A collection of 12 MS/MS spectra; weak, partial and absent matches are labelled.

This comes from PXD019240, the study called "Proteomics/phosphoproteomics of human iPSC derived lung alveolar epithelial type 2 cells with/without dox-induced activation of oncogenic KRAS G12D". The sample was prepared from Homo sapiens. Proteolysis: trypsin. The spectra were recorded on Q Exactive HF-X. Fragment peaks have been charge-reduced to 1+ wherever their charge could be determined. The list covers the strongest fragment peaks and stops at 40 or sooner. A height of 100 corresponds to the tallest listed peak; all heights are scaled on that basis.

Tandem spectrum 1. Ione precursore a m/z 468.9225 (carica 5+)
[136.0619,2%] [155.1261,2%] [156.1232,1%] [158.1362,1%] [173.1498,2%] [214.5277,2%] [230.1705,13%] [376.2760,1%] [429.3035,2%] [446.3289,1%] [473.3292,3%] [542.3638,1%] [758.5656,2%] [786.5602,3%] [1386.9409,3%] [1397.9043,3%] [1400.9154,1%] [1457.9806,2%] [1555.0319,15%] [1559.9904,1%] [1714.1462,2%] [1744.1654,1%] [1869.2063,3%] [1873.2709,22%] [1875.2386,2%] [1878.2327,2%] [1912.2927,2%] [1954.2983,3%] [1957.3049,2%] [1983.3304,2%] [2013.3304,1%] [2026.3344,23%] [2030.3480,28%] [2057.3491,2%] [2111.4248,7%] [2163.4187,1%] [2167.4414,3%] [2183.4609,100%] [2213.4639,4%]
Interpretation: AK[TMT6plex]K[TMT6plex]PAGAAK[TMT6plex]K[TMT6plex]PK[TMT6plex], highly likely, 90%
Precursor mass error: +0.3 ppm | Share of listed intensity explained: 17% | Bonds covered: 6 of 11 | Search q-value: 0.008
Peaks accounted for: cleaved tag = 230.1705, y(1) = 376.2760, b(2) = 429.3035, y(2) = 473.3292, a(3) = 758.5656, b(3) = 786.5602, y(7) = 1386.9409, y(8) = 1457.9806, y(9) = 1555.0319, y(10) = 1912.2927

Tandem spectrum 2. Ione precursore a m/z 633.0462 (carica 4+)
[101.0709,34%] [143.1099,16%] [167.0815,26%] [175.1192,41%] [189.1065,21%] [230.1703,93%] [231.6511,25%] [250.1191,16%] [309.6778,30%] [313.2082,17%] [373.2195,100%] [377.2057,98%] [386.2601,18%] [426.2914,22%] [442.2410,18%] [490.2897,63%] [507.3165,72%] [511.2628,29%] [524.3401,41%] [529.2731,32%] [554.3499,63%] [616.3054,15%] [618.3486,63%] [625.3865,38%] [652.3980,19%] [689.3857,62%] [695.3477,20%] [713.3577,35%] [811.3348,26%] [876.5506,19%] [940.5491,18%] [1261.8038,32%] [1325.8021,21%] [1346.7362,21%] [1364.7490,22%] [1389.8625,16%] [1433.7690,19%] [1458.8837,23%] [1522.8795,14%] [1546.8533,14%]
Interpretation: [TMT6plex]-M[Oxidation]LQAIS[Phospho]PK[TMT6plex]QS[Phospho]PSSS[Phospho]PTR, highly likely, 95%
Precursor mass error: +0.1 ppm | Share of listed intensity explained: 60% | Bonds covered: 7 of 16
Peaks accounted for: imm. Q = 101.0709, y(1) = 175.1192, cleaved tag = 230.1703, y(3) = 373.2195, b(1) = 377.2057, b(2)-CH4SO = 426.2914, y(4)-H3PO4 = 442.2410, b(2) = 490.2897, y(5)-H3PO4 = 529.2731, b(3)-CH4SO = 554.3499, y(6)-H3PO4 = 616.3054, b(3) = 618.3486, b(4)-CH4SO = 625.3865, b(4) = 689.3857, y(7)-H3PO4 = 713.3577, y(7) = 811.3348, b(8)-H3PO4 = 1325.8021

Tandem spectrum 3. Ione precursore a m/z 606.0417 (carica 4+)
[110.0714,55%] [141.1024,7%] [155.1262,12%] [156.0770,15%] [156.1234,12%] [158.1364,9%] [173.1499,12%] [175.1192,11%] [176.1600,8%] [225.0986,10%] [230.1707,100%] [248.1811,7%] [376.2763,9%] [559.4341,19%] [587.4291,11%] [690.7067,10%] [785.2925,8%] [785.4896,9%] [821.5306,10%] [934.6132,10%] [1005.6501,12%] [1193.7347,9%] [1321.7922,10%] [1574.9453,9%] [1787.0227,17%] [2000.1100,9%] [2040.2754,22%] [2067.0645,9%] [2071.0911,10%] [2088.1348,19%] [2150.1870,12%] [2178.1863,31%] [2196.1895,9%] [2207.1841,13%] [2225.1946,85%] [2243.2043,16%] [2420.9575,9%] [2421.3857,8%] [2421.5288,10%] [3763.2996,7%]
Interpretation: [TMT6plex]-AK[TMT6plex]YLATSQPRPDS[Phospho]SGS[Phospho]H with an M+1 precursor, about even, 40%; alternatively [TMT6plex]-AK[TMT6plex]YLATSQPRPDSS[Phospho]GS[Phospho]H with an M+1 precursor, less likely, 35%; alternatively [TMT6plex]-AK[TMT6plex]YLATSQPRPDS[Phospho]S[Phospho]GSH with an M+1 precursor, less likely, 20%
Peaks accounted for under the best match: imm. H = 110.0714, y(1) = 156.0770, y(2)-H3PO4 = 225.0986, cleaved tag = 230.1707, b(3) = 821.5306, b(4) = 934.6132, b(5) = 1005.6501, b(7) = 1193.7347, b(8) = 1321.7922, b(10) = 1574.9453, b(12) = 1787.0227, b(15)-H3PO4 = 2000.1100

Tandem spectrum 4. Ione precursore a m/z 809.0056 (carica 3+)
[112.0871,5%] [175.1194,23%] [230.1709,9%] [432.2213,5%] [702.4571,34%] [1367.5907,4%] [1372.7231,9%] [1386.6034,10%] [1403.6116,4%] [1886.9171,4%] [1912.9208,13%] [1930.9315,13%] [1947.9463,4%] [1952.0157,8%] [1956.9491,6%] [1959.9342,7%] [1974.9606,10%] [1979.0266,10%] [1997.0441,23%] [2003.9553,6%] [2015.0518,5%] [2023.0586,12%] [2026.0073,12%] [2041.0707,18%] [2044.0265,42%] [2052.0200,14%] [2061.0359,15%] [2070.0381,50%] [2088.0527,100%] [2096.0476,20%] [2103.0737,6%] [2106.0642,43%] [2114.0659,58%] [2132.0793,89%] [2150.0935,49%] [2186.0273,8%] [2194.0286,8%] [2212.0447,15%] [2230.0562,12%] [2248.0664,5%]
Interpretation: no peptide assigned

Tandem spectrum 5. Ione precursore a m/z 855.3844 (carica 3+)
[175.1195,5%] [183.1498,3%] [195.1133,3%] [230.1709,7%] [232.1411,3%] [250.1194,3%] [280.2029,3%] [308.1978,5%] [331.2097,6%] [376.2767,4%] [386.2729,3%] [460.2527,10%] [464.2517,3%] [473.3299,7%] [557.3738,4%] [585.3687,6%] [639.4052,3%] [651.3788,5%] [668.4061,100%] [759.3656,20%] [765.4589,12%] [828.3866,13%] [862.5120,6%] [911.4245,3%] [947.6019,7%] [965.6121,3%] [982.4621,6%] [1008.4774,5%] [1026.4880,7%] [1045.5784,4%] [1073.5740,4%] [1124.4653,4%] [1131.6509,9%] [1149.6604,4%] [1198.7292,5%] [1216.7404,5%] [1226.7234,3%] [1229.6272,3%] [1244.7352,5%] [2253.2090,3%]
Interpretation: [TMT6plex]-RAQT[Phospho]PPIS[Phospho]SLPTS[Phospho]PSDEVGR, about even, 50%; alternatively [TMT6plex]-RAQT[Phospho]PPISS[Phospho]LPTS[Phospho]PSDEVGR, about even, 45%
Peaks accounted for under the best match: y(1) = 175.1195, int PP = 195.1133, cleaved tag = 230.1709, y(2) = 232.1411, int PPI = 308.1978, y(3) = 331.2097, b(1) = 386.2729, y(4) = 460.2527, a(3) = 557.3738, b(3) = 585.3687, b(4)-H3PO4 = 668.4061, y(7) = 759.3656, b(5)-H3PO4 = 765.4589, y(8)-H3PO4 = 828.3866, b(6)-H3PO4 = 862.5120, y(10)-H3PO4 = 1026.4880, a(7) = 1045.5784, b(7) = 1073.5740, y(10) = 1124.4653, b(9)-H3PO4 = 1229.6272

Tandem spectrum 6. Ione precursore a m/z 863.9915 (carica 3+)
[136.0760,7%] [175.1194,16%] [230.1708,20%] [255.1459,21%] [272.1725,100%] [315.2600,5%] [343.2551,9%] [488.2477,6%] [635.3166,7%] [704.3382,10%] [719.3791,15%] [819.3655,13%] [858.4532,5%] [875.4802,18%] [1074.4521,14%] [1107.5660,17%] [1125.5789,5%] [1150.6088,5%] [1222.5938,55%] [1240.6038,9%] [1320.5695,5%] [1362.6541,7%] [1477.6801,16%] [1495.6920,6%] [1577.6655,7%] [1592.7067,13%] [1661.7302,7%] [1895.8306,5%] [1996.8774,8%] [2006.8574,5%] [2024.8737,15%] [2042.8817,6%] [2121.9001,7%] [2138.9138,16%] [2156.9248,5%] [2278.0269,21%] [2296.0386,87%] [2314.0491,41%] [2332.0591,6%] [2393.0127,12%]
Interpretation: [TMT6plex]-LSSSDRYS[Phospho]DAS[Phospho]DDS[Phospho]FSEPR, more likely than not, 75%
Peaks accounted for: imm. Y = 136.0760, y(1) = 175.1194, cleaved tag = 230.1708, y(2)-NH3 = 255.1459, y(2) = 272.1725, a(1) = 315.2600, b(1) = 343.2551, y(4) = 488.2477, y(5) = 635.3166, y(6)-H3PO4 = 704.3382, b(5) = 719.3791, y(7)-H3PO4 = 819.3655, b(6)-NH3 = 858.4532, b(6) = 875.4802, b(8)-H3PO4 = 1107.5660, b(9)-H3PO4 = 1222.5938, b(9) = 1320.5695

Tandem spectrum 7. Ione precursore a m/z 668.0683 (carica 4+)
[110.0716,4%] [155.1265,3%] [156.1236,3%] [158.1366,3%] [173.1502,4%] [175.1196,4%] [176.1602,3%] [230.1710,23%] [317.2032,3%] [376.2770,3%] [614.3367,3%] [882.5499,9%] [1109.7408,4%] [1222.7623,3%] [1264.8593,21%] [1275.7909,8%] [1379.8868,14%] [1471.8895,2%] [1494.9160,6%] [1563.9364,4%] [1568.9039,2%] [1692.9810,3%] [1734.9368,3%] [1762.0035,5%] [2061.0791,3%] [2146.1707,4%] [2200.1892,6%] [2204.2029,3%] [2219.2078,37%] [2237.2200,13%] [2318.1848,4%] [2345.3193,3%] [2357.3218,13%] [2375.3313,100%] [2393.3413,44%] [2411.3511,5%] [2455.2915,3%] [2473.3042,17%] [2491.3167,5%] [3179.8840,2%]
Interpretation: [TMT6plex]-SLS[Phospho]DS[Phospho]ES[Phospho]DDSK[TMT6plex]SK[TMT6plex]K[TMT6plex], more likely than not, 80%
Peaks accounted for: cleaved tag = 230.1710, b(1) = 317.2032, y(1) = 376.2770, b(4)-H3PO4 = 614.3367, y(5) = 1264.8593, y(6) = 1379.8868, y(7) = 1494.9160, y(8)-H3PO4 = 1563.9364, y(9)-H3PO4 = 1692.9810

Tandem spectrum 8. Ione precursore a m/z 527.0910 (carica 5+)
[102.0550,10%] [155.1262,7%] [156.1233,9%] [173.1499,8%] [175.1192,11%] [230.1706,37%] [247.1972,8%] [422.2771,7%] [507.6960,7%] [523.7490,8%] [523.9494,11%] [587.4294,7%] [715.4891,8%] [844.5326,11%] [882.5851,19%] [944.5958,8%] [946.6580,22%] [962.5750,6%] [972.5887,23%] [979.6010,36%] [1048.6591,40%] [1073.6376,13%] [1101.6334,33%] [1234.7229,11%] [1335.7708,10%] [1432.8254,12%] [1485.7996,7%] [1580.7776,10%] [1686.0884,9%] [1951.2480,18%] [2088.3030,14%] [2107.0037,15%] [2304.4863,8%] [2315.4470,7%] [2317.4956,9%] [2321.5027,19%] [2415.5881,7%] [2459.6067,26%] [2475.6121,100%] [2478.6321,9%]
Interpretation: [TMT6plex]-K[TMT6plex]QQ[Deamidated]QEPT[Phospho]GEPSPK[TMT6plex]RPR, about even, 40%; alternatively [TMT6plex]-K[TMT6plex]QQQ[Deamidated]EPT[Phospho]GEPSPK[TMT6plex]RPR, less likely, 30%
Peaks accounted for under the best match: imm. E = 102.0550, y(1) = 175.1192, cleaved tag = 230.1706, b(1) = 587.4294, b(2) = 715.4891, b(3) = 844.5326, y(5) = 882.5851, a(4) = 944.5958, b(4) = 972.5887, y(7)-H2O = 1048.6591, a(5) = 1073.6376, b(5) = 1101.6334, y(9)-H2O = 1234.7229, y(10)-H3PO4 = 1335.7708, y(11)-H3PO4 = 1432.8254

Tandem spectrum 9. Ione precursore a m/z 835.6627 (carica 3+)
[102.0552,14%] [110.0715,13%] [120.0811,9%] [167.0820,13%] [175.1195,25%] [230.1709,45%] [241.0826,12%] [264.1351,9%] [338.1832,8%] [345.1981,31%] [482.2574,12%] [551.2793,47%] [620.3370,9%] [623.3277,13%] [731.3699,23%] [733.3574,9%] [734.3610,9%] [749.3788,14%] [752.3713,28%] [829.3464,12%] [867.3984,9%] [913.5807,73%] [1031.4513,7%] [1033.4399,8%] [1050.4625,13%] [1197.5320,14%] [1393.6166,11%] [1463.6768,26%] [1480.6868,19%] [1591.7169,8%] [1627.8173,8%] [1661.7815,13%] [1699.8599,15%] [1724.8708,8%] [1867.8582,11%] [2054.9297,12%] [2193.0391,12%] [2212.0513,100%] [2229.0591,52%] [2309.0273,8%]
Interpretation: [TMT6plex]-DHS[Phospho]PT[Phospho]PSVFNS[Phospho]DEERYR, more likely than not, 70%; alternatively [TMT6plex]-DHS[Phospho]PTPS[Phospho]VFNS[Phospho]DEERYR, less likely, 25%
Peaks accounted for under the best match: imm. E = 102.0552, imm. H = 110.0715, imm. F = 120.0811, y(1) = 175.1195, cleaved tag = 230.1709, y(2) = 338.1832, b(1) = 345.1981, b(2) = 482.2574, b(3)-H3PO4 = 551.2793, y(4) = 623.3277, y(5)-H2O = 734.3610, y(5) = 752.3713, b(5)-H3PO4 = 829.3464, y(6) = 867.3984, y(8)-H3PO4 = 1050.4625, y(9)-H3PO4 = 1197.5320, y(12)-H3PO4 = 1480.6868

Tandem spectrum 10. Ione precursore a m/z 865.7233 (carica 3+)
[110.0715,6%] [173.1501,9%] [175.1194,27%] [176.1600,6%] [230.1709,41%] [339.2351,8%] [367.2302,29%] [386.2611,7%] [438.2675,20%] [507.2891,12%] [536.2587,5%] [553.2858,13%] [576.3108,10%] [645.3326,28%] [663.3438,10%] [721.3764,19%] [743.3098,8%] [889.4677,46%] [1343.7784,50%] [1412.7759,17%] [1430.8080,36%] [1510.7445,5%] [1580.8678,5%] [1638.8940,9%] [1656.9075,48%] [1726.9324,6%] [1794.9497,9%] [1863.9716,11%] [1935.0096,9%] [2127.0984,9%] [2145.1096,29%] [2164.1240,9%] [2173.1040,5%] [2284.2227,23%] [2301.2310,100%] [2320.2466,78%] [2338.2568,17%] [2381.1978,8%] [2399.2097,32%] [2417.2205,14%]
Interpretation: [TMT6plex]-HAS[Phospho]S[Phospho]S[Phospho]PESPK[TMT6plex]PAPAPGSHR, highly likely, 95%
Precursor mass error: -0.2 ppm | Share of listed intensity explained: 44% | Bonds covered: 9 of 18 | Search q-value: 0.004
Peaks accounted for: imm. H = 110.0715, y(1) = 175.1194, cleaved tag = 230.1709, a(1) = 339.2351, b(1) = 367.2302, b(2) = 438.2675, b(3)-H3PO4 = 507.2891, y(5)-NH3 = 536.2587, y(5) = 553.2858, y(7) = 721.3764, y(9) = 889.4677, y(11) = 1343.7784, y(12) = 1430.8080, y(14)-H2O = 1638.8940, y(14) = 1656.9075

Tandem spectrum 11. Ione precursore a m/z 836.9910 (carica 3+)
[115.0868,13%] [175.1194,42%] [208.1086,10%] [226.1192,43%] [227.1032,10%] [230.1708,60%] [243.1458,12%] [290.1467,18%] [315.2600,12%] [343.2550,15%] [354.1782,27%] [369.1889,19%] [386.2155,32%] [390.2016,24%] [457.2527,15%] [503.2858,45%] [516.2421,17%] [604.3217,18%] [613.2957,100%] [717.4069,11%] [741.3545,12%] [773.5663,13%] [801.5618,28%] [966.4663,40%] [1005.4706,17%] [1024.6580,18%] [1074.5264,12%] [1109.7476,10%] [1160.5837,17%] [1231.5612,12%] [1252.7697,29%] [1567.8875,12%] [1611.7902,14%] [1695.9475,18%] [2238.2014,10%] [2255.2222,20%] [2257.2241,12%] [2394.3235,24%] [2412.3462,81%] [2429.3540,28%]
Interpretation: [TMT6plex]-C[Carbamidomethyl]LPTS[Phospho]DS[Phospho]S[Phospho]PEPQQPPEDR, less likely, 30%; alternatively [TMT6plex]-C[Carbamidomethyl]LPT[Phospho]SDS[Phospho]S[Phospho]PEPQQPPEDR, less likely, 25%; alternatively [TMT6plex]-C[Carbamidomethyl]LPT[Phospho]S[Phospho]DSS[Phospho]PEPQQPPEDR, less likely, 25%; alternatively [TMT6plex]-C[Carbamidomethyl]LPT[Phospho]S[Phospho]DS[Phospho]SPEPQQPPEDR, less likely, 10%
Peaks accounted for under the best match: y(1) = 175.1194, cleaved tag = 230.1708, y(2) = 290.1467, int PQQ = 354.1782, b(1) = 390.2016, b(2) = 503.2858, y(4) = 516.2421, y(5) = 613.2957, y(6) = 741.3545, y(8) = 966.4663

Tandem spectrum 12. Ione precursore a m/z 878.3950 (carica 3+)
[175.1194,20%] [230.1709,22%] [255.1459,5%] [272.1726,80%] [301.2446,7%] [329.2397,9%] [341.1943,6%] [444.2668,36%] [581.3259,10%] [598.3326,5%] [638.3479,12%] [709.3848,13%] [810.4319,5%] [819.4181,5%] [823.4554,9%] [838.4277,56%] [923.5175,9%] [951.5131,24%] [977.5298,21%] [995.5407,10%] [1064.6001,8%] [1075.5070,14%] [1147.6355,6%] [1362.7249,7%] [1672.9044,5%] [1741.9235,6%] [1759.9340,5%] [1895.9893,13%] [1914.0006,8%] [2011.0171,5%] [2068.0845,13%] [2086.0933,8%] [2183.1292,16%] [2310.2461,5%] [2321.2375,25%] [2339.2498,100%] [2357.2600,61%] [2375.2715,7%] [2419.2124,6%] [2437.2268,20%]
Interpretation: [TMT6plex]-VDHGAEIITQS[Phospho]PGRS[Phospho]SVAS[Phospho]PR, more likely than not, 75%; alternatively [TMT6plex]-VDHGAEIITQS[Phospho]PGRSS[Phospho]VAS[Phospho]PR, less likely, 10%; alternatively [TMT6plex]-VDHGAEIIT[Phospho]QS[Phospho]PGRSSVAS[Phospho]PR, less likely, 5%
Peaks accounted for under the best match: y(1) = 175.1194, cleaved tag = 230.1709, y(2)-NH3 = 255.1459, y(2) = 272.1726, a(1) = 301.2446, b(1) = 329.2397, y(3)-H3PO4 = 341.1943, b(2) = 444.2668, b(3) = 581.3259, y(6)-H3PO4 = 598.3326, b(4) = 638.3479, b(5) = 709.3848, a(6) = 810.4319, b(6) = 838.4277, a(7) = 923.5175, b(7) = 951.5131, b(8) = 1064.6001, y(10)-H3PO4 = 1075.5070, b(9)-H2O = 1147.6355, b(11)-H3PO4 = 1362.7249, b(14)-H3PO4 = 1672.9044